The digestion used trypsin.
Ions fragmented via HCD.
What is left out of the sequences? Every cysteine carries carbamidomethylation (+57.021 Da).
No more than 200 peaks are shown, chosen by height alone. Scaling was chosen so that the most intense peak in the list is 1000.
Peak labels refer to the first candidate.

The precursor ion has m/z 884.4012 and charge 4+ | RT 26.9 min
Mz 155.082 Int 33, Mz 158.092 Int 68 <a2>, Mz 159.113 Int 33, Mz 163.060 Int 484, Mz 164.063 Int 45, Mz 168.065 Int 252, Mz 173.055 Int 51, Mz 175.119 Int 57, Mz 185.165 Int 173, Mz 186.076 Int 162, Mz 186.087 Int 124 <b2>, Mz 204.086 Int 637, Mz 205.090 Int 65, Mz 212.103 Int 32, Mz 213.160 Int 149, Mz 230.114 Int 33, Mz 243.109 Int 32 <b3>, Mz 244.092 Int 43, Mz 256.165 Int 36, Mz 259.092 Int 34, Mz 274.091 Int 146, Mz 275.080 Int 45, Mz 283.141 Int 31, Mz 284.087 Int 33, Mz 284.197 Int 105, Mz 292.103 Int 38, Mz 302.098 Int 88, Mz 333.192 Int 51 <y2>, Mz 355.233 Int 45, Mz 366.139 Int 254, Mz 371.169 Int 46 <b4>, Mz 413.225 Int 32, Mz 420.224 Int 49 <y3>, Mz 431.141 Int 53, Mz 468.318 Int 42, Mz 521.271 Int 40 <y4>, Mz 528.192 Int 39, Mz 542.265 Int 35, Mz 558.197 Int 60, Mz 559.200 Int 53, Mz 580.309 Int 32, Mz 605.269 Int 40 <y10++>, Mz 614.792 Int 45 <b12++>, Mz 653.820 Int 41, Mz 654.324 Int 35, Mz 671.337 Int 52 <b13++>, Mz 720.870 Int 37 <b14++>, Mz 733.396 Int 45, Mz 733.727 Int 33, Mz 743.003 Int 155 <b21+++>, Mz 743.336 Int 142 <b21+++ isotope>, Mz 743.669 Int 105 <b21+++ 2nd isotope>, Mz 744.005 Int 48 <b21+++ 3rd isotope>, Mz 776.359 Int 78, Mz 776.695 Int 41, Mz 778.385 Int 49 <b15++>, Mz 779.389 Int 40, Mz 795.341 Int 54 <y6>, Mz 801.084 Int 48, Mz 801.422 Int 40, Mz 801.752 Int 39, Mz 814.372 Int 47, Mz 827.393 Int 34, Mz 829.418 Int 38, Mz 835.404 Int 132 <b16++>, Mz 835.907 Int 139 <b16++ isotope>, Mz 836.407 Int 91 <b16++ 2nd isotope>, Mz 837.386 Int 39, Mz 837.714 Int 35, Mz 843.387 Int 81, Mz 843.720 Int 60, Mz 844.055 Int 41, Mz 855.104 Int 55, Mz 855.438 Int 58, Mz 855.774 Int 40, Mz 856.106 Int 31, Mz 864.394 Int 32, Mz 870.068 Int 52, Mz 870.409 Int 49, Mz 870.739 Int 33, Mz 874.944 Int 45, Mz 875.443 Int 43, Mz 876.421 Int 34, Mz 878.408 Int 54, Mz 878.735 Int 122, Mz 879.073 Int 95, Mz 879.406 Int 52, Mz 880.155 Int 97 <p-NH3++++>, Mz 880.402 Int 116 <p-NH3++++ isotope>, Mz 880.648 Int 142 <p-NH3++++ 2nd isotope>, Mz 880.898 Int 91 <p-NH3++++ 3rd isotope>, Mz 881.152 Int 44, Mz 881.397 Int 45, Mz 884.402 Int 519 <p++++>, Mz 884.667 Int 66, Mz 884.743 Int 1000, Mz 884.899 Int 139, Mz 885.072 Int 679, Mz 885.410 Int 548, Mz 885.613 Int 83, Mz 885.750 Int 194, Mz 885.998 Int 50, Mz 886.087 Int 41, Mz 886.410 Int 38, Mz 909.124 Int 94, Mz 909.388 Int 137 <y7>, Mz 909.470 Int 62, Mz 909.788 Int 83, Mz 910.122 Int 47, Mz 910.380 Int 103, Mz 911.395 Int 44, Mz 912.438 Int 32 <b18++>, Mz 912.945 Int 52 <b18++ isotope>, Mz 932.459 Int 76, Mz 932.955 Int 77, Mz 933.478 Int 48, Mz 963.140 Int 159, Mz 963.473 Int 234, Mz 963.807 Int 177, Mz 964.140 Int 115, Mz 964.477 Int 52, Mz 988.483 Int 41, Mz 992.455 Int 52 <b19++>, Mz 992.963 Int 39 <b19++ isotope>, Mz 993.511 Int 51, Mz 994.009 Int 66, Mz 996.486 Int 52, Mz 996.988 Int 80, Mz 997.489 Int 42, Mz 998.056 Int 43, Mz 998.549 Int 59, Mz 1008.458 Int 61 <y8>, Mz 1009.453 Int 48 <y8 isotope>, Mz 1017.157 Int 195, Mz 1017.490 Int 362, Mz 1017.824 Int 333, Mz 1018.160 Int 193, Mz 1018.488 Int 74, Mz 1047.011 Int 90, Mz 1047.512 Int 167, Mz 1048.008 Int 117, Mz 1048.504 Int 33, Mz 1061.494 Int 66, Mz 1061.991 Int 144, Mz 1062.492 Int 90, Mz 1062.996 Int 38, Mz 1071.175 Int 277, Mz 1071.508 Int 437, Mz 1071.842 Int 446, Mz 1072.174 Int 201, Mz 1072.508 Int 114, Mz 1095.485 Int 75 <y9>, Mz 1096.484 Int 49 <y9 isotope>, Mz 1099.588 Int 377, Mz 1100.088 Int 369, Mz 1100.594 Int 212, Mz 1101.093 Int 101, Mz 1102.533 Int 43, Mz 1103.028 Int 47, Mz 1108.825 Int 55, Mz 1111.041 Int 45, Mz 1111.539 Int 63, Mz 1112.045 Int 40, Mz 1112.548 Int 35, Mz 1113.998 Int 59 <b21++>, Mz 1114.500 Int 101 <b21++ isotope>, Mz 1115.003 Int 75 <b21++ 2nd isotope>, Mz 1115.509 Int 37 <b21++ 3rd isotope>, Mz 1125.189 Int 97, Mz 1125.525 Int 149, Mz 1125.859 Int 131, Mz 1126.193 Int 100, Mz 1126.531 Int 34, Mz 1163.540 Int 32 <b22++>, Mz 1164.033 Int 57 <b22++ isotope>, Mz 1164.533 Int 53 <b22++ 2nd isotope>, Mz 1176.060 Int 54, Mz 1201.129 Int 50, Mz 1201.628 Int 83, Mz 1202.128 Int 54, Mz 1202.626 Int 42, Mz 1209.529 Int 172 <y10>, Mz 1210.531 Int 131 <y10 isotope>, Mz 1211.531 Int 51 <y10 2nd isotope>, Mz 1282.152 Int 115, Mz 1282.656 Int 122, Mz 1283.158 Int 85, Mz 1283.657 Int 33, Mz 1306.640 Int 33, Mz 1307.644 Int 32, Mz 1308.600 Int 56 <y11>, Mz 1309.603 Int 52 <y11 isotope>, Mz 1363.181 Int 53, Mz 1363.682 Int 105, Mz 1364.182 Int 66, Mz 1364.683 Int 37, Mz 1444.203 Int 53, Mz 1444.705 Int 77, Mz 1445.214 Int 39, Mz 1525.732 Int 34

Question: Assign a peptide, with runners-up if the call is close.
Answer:
1. NAGQPLHASSHQLVDNPGCNEVNSVNCNTSWK (very strong)

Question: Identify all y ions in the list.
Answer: y2, y3, y4, y6, y7, y8, y9, y10 and y11.

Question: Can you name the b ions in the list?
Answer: b2, b3, b4, b12, b13, b14, b15, b16, b18, b19, b21 and b22.

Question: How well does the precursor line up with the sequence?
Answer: Theoretical m/z = 884.4023, thus error = -1.2 ppm.